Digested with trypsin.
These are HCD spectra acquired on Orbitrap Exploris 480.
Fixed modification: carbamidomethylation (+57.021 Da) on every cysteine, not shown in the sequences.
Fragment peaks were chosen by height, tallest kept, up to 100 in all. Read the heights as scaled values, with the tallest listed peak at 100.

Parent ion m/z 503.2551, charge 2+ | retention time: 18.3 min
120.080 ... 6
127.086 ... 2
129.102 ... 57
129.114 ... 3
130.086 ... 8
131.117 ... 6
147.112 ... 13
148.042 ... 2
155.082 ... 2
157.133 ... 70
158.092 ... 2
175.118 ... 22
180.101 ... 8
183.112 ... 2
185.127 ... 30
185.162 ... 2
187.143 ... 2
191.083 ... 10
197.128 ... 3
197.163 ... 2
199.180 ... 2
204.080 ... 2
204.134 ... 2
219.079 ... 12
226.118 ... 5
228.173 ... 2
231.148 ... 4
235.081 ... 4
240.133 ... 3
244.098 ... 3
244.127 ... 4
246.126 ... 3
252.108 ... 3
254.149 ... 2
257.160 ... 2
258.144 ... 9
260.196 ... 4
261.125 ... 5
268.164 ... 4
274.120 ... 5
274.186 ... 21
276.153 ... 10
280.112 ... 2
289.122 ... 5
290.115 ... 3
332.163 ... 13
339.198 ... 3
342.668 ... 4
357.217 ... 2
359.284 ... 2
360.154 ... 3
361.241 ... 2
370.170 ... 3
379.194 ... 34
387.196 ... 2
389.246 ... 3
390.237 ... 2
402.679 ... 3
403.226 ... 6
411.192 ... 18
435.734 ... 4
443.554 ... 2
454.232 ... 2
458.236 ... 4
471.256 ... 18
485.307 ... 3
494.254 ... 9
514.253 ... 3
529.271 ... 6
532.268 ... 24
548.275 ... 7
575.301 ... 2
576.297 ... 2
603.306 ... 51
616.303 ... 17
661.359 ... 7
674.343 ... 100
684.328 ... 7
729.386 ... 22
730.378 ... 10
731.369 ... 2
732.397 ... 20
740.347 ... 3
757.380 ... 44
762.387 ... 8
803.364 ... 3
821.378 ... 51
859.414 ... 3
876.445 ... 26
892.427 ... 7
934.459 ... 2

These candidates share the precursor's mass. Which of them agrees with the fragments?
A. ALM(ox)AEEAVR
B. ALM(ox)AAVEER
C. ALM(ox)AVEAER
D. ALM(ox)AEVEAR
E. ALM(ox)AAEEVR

E fits best. Match counts for b and y ions: 9 for A, 9 for B, 8 for C, 8 for D and 11 for E.

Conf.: 99%
Peak assignments: immonium R = 129.114; a2 = 157.133; y1-NH3 = 158.092; y1 = 175.118; b2 = 185.127; M(ox)A-CO internal = 191.083; M(ox)A internal = 219.079; y2-NH3 = 257.160; LM(ox) internal = 261.125; b3-CH4SO = 268.164; y2 = 274.186; M(ox)AA internal = 290.115; b3 = 332.163; b4-CH4SO = 339.198; y7-CH4SO²⁺ = 379.194; y7-NH3²⁺ = 402.679; y3 = 403.226; y7²⁺ = 411.192; prec-CH4SO²⁺ = 471.256; y4-H2O = 514.253; y4 = 532.268; y5 = 603.306; y6 = 674.343; y7-CH4SO = 757.380; y7-H2O = 803.364; y7 = 821.378; y8 = 934.459